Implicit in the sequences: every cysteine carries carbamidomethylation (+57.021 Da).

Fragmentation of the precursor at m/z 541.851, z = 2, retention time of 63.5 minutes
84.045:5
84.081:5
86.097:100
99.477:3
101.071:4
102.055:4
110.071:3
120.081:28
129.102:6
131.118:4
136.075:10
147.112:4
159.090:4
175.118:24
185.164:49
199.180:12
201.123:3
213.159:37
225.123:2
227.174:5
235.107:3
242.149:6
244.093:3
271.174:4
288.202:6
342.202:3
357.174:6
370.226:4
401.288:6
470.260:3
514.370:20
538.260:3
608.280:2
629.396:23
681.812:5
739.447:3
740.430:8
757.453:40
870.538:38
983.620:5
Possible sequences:
- VLIQDLLIR (0.99)
Mods: none
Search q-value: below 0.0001
Protein's organism: Phaeodactylum tricornutum
Precursor neutral mass: 1081.687 Da
Annotated peaks:
ion	m/z
immonium Q-17	84.05
immonium L/I	86.10
immonium Q	101.07
y1	175.12
a2	185.16
LI-28 internal	199.18
b2	213.16
LI internal	227.17
IQ internal	242.15
QD internal	244.09
y2-17	271.17
y2	288.20
DLL internal	342.20
IQD internal	357.17
y6-18(2+)	370.23
y3	401.29
LIQD internal	470.26
y4	514.37
y5	629.40
y6-18	739.45
y6-17	740.43
y6	757.45
y7	870.54
y8	983.62

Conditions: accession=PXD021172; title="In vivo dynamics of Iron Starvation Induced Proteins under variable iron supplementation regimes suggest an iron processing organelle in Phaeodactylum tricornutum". The origin of the sample is Phaeodactylum tricornutum. Sample details: material: cells. The peptides come from proteins digested with trypsin. The instrument used was Q Exactive Plus.